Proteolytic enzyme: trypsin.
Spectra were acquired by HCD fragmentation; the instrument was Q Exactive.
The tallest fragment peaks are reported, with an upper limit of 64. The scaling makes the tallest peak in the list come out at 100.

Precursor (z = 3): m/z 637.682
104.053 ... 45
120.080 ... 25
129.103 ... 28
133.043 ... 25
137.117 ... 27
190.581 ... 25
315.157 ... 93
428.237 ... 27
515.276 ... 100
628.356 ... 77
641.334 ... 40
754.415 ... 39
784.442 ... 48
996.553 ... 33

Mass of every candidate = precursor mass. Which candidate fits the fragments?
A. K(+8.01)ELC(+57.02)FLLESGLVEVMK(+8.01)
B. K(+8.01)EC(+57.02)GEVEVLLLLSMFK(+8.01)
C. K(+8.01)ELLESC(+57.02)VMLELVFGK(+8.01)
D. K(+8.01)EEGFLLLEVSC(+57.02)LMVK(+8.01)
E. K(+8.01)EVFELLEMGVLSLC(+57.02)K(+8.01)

Answer E: K(+8.01)EVFELLEMGVLSLC(+57.02)K(+8.01). The counts of b and y ions that match are 0 for A, 0 for B, 0 for C, 0 for D and 8 for E.

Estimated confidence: high, 99%
Fragment matches: y2 (315.157); y3 (428.237); y4 (515.276); y5 (628.356); y7 (784.442); b5 (641.334); b6 (754.415); b8 (996.553); y1-H2O (137.117); imm. M (104.053); imm. F (120.080); imm. C(cam) (133.043)